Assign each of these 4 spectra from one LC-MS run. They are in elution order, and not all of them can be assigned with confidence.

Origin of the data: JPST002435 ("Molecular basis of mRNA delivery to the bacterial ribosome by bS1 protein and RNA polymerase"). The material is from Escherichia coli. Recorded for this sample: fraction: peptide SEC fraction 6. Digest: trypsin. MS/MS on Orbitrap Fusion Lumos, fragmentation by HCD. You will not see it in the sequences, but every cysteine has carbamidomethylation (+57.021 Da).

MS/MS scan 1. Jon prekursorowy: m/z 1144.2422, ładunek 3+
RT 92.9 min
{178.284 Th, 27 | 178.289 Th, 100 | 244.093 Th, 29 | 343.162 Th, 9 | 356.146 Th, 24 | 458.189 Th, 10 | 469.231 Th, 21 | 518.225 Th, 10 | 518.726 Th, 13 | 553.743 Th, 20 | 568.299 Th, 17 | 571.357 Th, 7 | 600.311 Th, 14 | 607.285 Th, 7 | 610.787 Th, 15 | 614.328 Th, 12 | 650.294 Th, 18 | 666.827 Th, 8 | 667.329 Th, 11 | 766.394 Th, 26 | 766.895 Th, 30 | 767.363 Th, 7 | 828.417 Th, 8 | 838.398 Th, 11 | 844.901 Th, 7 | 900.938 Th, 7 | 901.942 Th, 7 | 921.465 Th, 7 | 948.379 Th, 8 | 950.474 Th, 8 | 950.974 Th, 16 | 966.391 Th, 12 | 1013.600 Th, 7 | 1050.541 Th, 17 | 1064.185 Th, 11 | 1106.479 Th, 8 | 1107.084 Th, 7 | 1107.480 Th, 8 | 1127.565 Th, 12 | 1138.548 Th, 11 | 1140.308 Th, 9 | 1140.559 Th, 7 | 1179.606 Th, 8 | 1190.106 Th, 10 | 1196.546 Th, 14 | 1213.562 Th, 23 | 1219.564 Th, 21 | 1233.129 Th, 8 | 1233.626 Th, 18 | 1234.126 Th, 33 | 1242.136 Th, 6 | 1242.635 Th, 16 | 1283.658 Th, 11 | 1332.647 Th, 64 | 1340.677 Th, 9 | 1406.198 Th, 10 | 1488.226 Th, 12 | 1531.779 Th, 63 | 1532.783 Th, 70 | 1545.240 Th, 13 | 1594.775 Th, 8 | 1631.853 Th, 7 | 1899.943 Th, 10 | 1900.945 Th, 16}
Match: M[Oxidation]T[Dehydrated]GGGFGGCIVALIPEELVPAVQQAVAEQYEAK - 0.35
Marked peaks:
{178.284 Th, 27 ? | 178.289 Th, 100 ? | 244.093 Th, 29 ? | 343.162 Th, 9 ? | 356.146 Th, 24 internal-PEE | 458.189 Th, 10 ? | 469.231 Th, 21 y(8)++ | 518.225 Th, 10 ? | 518.726 Th, 13 ? | 553.743 Th, 20 ? | 568.299 Th, 17 internal-PEELV | 571.357 Th, 7 ? | 600.311 Th, 14 ? | 607.285 Th, 7 ? | 610.787 Th, 15 ? | 614.328 Th, 12 ? | 650.294 Th, 18 ? | 666.827 Th, 8 ? | 667.329 Th, 11 ? | 766.394 Th, 26 y(14)++ | 766.895 Th, 30 y(14)++ isotope | 767.363 Th, 7 y(6) | 828.417 Th, 8 ? | 838.398 Th, 11 y(7) | 844.901 Th, 7 ? | 900.938 Th, 7 ? | 901.942 Th, 7 ? | 921.465 Th, 7 ? | 948.379 Th, 8 ? | 950.474 Th, 8 ? | 950.974 Th, 16 ? | 966.391 Th, 12 ? | 1013.600 Th, 7 ? | 1050.541 Th, 17 ? | 1064.185 Th, 11 ? | 1106.479 Th, 8 b(12) | 1107.084 Th, 7 ? | 1107.480 Th, 8 b(12) isotope | 1127.565 Th, 12 ? | 1138.548 Th, 11 ? | 1140.308 Th, 9 ? | 1140.559 Th, 7 ? | 1179.606 Th, 8 ? | 1190.106 Th, 10 ? | 1196.546 Th, 14 ? | 1213.562 Th, 23 ? | 1219.564 Th, 21 b(13) | 1233.129 Th, 8 ? | 1233.626 Th, 18 ? | 1234.126 Th, 33 ? | 1242.136 Th, 6 ? | 1242.635 Th, 16 ? | 1283.658 Th, 11 ? | 1332.647 Th, 64 b(14) | 1340.677 Th, 9 ? | 1406.198 Th, 10 ? | 1488.226 Th, 12 ? | 1531.779 Th, 63 y(14) | 1532.783 Th, 70 y(14) isotope | 1545.240 Th, 13 ? | 1594.775 Th, 8 ? | 1631.853 Th, 7 ? | 1899.943 Th, 10 b(19) | 1900.945 Th, 16 b(19) isotope}

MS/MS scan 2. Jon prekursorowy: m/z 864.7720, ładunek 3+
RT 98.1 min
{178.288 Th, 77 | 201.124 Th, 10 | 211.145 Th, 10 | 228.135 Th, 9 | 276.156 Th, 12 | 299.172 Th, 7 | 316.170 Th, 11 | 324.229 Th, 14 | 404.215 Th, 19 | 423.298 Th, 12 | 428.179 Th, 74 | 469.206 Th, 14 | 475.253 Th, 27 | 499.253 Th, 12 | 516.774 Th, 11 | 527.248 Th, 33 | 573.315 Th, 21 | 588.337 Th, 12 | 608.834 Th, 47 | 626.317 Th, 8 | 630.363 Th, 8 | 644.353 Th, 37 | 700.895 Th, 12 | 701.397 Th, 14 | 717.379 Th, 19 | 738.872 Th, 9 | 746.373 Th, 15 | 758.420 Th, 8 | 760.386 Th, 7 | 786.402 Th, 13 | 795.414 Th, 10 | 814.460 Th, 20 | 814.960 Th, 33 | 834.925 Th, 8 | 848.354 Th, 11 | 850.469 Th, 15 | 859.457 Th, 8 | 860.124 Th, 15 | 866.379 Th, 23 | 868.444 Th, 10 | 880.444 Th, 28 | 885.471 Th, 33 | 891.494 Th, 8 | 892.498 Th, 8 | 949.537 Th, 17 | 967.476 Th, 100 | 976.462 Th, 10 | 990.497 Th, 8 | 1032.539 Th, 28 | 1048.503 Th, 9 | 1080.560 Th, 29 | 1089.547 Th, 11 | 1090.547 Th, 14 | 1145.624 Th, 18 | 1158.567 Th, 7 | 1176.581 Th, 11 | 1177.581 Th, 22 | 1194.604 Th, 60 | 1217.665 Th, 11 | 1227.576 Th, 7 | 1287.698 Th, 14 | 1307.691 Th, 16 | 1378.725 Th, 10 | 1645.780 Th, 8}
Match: no confident match

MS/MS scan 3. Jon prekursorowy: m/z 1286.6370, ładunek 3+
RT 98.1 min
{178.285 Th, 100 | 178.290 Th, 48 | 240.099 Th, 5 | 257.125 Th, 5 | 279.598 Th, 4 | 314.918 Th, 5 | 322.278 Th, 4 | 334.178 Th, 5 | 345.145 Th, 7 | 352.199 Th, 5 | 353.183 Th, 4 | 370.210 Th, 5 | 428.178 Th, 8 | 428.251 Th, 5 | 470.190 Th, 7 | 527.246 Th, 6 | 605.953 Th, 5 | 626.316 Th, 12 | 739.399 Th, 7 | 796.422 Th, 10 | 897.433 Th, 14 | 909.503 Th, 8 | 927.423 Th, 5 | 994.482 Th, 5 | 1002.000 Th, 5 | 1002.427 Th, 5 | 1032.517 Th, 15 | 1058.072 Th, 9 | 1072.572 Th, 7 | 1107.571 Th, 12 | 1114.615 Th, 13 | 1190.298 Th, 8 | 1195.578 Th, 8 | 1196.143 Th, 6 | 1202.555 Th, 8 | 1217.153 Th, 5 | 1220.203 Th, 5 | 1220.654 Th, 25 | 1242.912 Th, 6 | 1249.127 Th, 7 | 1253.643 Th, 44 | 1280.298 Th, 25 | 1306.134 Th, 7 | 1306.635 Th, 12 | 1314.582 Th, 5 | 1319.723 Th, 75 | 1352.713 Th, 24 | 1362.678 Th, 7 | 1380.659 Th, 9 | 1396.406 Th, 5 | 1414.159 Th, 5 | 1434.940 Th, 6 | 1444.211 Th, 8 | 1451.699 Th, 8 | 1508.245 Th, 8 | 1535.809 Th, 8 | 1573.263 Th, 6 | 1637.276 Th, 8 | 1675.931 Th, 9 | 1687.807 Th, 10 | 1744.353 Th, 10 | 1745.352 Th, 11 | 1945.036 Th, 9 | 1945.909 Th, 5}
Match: QQILTEEQYLDALEEFGDEFDAKMGAEAIQALLK picked at isotope +1 - 0.60
Marked peaks:
{178.285 Th, 100 ? | 178.290 Th, 48 ? | 240.099 Th, 5 b(2)-NH3 | 257.125 Th, 5 b(2) | 279.598 Th, 4 ? | 314.918 Th, 5 ? | 322.278 Th, 4 ? | 334.178 Th, 5 ? | 345.145 Th, 7 ? | 352.199 Th, 5 b(3)-H2O | 353.183 Th, 4 b(3)-NH3 | 370.210 Th, 5 b(3) | 428.178 Th, 8 ? | 428.251 Th, 5 ? | 470.190 Th, 7 ? | 527.246 Th, 6 ? | 605.953 Th, 5 ? | 626.316 Th, 12 ? | 739.399 Th, 7 ? | 796.422 Th, 10 ? | 897.433 Th, 14 ? | 909.503 Th, 8 ? | 927.423 Th, 5 ? | 994.482 Th, 5 ? | 1002.000 Th, 5 ? | 1002.427 Th, 5 ? | 1032.517 Th, 15 ? | 1058.072 Th, 9 ? | 1072.572 Th, 7 ? | 1107.571 Th, 12 ? | 1114.615 Th, 13 ? | 1190.298 Th, 8 ? | 1195.578 Th, 8 ? | 1196.143 Th, 6 ? | 1202.555 Th, 8 ? | 1217.153 Th, 5 ? | 1220.203 Th, 5 ? | 1220.654 Th, 25 ? | 1242.912 Th, 6 ? | 1249.127 Th, 7 ? | 1253.643 Th, 44 ? | 1280.298 Th, 25 prec-H2O+++ | 1306.134 Th, 7 y(24)++ | 1306.635 Th, 12 y(24)++ isotope | 1314.582 Th, 5 ? | 1319.723 Th, 75 ? | 1352.713 Th, 24 ? | 1362.678 Th, 7 y(25)++ | 1380.659 Th, 9 ? | 1396.406 Th, 5 ? | 1414.159 Th, 5 ? | 1434.940 Th, 6 ? | 1444.211 Th, 8 y(26)++ | 1451.699 Th, 8 ? | 1508.245 Th, 8 y(27)++ | 1535.809 Th, 8 ? | 1573.263 Th, 6 ? | 1637.276 Th, 8 y(29)++ | 1675.931 Th, 9 ? | 1687.807 Th, 10 y(30)++ | 1744.353 Th, 10 y(31)++ | 1745.352 Th, 11 ? | 1945.036 Th, 9 ? | 1945.909 Th, 5 ?}

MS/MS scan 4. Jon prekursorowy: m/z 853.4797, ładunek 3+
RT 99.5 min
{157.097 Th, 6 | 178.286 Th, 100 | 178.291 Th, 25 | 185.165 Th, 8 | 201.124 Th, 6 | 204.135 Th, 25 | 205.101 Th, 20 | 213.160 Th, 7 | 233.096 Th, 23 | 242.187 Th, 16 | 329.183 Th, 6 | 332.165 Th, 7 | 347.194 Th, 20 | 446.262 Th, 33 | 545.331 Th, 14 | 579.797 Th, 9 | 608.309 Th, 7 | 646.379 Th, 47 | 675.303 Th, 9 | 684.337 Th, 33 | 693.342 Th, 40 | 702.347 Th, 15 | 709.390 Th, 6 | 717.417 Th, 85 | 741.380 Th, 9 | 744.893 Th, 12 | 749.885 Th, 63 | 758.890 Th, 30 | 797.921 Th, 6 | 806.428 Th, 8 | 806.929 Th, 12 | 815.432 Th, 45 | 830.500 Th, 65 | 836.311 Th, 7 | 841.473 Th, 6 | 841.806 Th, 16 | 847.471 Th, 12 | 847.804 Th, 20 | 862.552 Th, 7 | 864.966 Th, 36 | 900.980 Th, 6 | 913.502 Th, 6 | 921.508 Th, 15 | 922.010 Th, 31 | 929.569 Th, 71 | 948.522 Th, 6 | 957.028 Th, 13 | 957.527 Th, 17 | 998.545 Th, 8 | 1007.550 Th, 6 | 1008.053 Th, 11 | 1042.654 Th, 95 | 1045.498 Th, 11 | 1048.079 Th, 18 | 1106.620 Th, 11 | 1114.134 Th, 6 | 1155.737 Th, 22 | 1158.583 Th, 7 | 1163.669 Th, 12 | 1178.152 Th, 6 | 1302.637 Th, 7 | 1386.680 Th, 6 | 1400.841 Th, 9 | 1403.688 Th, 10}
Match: TMVDDLKNQLGSTIIVLATVVE[Methyl]GK - 0.90
Precursor error: +5.3 ppm
Intensity explained: 81%
Order not shown by the fragments: T1-M2, D4-L6, K7-Q9, G23-K24
Marked peaks:
{157.097 Th, 6 ? | 178.286 Th, 100 ? | 178.291 Th, 25 ? | 185.165 Th, 8 internal-IV-CO | 201.124 Th, 6 internal-TV | 204.135 Th, 25 y(2) | 205.101 Th, 20 a(2) | 213.160 Th, 7 internal-IV | 233.096 Th, 23 b(2) | 242.187 Th, 16 internal-LK | 329.183 Th, 6 y(3)-H2O | 332.165 Th, 7 b(3) | 347.194 Th, 20 y(3) | 446.262 Th, 33 y(4) | 545.331 Th, 14 y(5) | 579.797 Th, 9 b(10)++ | 608.309 Th, 7 b(11)++ | 646.379 Th, 47 y(6) | 675.303 Th, 9 b(6) | 684.337 Th, 33 ? | 693.342 Th, 40 b(13)-H2O++ | 702.347 Th, 15 b(13)++ | 709.390 Th, 6 ? | 717.417 Th, 85 y(7) | 741.380 Th, 9 ? | 744.893 Th, 12 ? | 749.885 Th, 63 b(14)-H2O++ | 758.890 Th, 30 b(14)++ | 797.921 Th, 6 ? | 806.428 Th, 8 b(15)-H2O++ | 806.929 Th, 12 b(15)-H2O++ isotope | 815.432 Th, 45 b(15)++ | 830.500 Th, 65 y(8) | 836.311 Th, 7 ? | 841.473 Th, 6 ? | 841.806 Th, 16 ? | 847.471 Th, 12 prec-H2O+++ | 847.804 Th, 20 prec-NH3+++ | 862.552 Th, 7 ? | 864.966 Th, 36 b(16)++ | 900.980 Th, 6 ? | 913.502 Th, 6 ? | 921.508 Th, 15 b(17)++ | 922.010 Th, 31 b(17)++ isotope | 929.569 Th, 71 y(9) | 948.522 Th, 6 b(18)-NH3++ | 957.028 Th, 13 b(18)++ | 957.527 Th, 17 b(18)++ isotope | 998.545 Th, 8 b(19)-H2O++ | 1007.550 Th, 6 b(19)++ | 1008.053 Th, 11 b(19)++ isotope | 1042.654 Th, 95 y(10) | 1045.498 Th, 11 b(9) | 1048.079 Th, 18 b(20)-H2O++ | 1106.620 Th, 11 b(21)++ | 1114.134 Th, 6 y(21)++ | 1155.737 Th, 22 y(11) | 1158.583 Th, 7 b(10) | 1163.669 Th, 12 y(22)++ | 1178.152 Th, 6 b(22)++ | 1302.637 Th, 7 b(12) | 1386.680 Th, 6 ? | 1400.841 Th, 9 y(14) | 1403.688 Th, 10 b(13)}